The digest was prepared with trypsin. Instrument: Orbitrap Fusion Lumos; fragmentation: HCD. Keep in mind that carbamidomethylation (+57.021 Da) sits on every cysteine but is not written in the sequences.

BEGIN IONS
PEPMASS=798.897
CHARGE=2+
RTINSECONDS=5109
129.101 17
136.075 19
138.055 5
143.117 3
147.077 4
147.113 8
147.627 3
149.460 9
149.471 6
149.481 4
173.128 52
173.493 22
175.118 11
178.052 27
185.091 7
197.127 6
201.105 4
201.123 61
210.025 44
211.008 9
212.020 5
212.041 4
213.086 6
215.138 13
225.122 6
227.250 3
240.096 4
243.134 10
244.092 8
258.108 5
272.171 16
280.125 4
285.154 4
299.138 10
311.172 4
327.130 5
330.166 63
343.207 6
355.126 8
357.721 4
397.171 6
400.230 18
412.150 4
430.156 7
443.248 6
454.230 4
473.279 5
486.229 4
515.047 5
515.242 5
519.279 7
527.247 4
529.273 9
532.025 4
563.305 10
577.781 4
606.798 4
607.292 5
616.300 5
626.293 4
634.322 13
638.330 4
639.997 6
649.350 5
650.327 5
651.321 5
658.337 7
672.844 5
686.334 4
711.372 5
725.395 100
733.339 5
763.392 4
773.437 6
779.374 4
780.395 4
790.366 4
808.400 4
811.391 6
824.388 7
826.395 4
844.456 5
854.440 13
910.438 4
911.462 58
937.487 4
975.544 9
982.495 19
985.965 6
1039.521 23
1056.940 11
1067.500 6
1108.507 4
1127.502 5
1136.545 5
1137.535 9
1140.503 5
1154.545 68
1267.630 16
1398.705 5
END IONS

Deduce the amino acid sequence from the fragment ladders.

The precursor at m/z 798.897, charge 2+, has a neutral mass of 1595.779 Da.

Take water plus a proton (19.018) as the start and read the y series from the C-terminus:
y1 175.118: +156.100 = R
y2 272.171: +97.053 = P
y3 343.207: +71.036 = A
y4 400.230: +57.023 = G
y5 529.273: +129.043 = E
y7 725.395: +196.122 = perhaps P + V (order unknown)
y8 854.440: +129.045 = E
y9 911.462: +57.022 = G
y10 982.495: +71.033 = A
y11 1039.521: +57.026 = G
y12 1154.545: +115.024 = perhaps D
y13 1267.630: +113.085 = L/I
Beyond the last y ion, up to the whole peptide (MH+): 329.16 = a gap, left open

b ladder from the N-terminus, baseline proton = 1.007:
b2 201.123: +200.116 = perhaps L/I + S, or T + V (order unknown)
b3 330.166: +129.043 = E
b4 443.248: +113.082 = L/I
b? 686.334: +243.086 = perhaps D + Q, or E + N, or G + W (order unknown)

These steps get as far as [200.116 Da]EL[115.024 Da]GAGE[196.122 Da]EGAPR, leaving the gaps open. I and L are not distinguished.

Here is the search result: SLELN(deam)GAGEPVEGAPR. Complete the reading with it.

200.116 = SL (calculated 200.116)
115.024 = N(deam) (calculated 115.027)
196.122 = PV (calculated 196.121)
The peptide's calculated mass is 1595.779 Da.

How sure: high
Ion assignments: {"175.12": "y1", "272.17": "y2", "343.21": "y3", "400.23": "y4", "529.27": "y5", "725.40": "y7", "854.44": "y8", "911.46": "y9", "982.50": "y10", "1039.52": "y11", "1154.55": "y12", "577.78": "y12 2+", "1267.63": "y13", "634.32": "y13 2+", "201.12": "b2", "330.17": "b3", "443.25": "b4", "686.33": "b7", "1136.55": "y12-H2O", "1137.54": "y12-NH3", "173.13": "a2", "658.34": "a7", "197.13": "internal-PV", "215.14": "internal-LE-CO", "225.12": "internal-LE-H2O", "240.10": "internal-AGE-H2O", "243.13": "internal-LE", "244.09": "internal-N(deam)GA", "258.11": "internal-AGE", "454.23": "internal-PVEGA"}